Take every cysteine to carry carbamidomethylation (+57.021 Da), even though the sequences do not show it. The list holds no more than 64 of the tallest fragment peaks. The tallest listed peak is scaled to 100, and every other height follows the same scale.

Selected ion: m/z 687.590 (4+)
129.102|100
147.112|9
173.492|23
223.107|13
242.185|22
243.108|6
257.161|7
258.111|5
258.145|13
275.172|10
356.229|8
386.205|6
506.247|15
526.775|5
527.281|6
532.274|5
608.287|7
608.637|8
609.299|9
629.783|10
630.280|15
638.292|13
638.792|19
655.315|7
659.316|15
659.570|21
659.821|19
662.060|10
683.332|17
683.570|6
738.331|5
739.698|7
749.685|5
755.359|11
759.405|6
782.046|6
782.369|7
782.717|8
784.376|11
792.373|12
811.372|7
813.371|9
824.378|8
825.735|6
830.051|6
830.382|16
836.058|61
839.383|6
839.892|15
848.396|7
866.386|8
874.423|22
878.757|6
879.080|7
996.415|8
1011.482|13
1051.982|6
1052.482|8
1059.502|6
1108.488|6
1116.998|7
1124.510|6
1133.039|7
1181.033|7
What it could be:
1) LKNQSESHKQAEENLHDQVQEQK - near certain, 99%
Mods: none; Chemical formula: C113H183N37O43; Theoretical neutral mass: 2746.3270 Da; Intensity explained: 59%; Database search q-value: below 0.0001; Protein match: Early endosome antigen 1 (Eea1, Q8BL66); Organism: Mus musculus
Explained peaks:
y(1) 147.112
y(2) 275.172
y(4) 532.274
y(6) 759.405
y(7) 874.423
y(8) 1011.482
y(8)++ 506.247
y(13)++ 784.376
y(14)++ 848.396
y(15)+++ 608.637
y(17)+++ 683.332
y(21)+++ 836.058
y(22)+++ 878.757
y(22)++++ 659.316
b(2) 242.185
b(3) 356.229
b(9)++ 526.775
b(13)++ 755.359
b(20)+++ 782.046
y(1)-H2O 129.102
y(2)-H2O 257.161
y(2)-NH3 258.145
y(3)-H2O 386.205
y(14)-H2O++ 839.383
y(14)-NH3++ 839.892
b(9)++ M+1 527.281
y(22)++++ M+1 659.570
y(22)++++ M+2 659.821

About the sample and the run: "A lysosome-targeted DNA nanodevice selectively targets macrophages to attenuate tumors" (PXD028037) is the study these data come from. organism=Mus musculus. The protease here was trypsin. Setup: Orbitrap Fusion Lumos, HCD.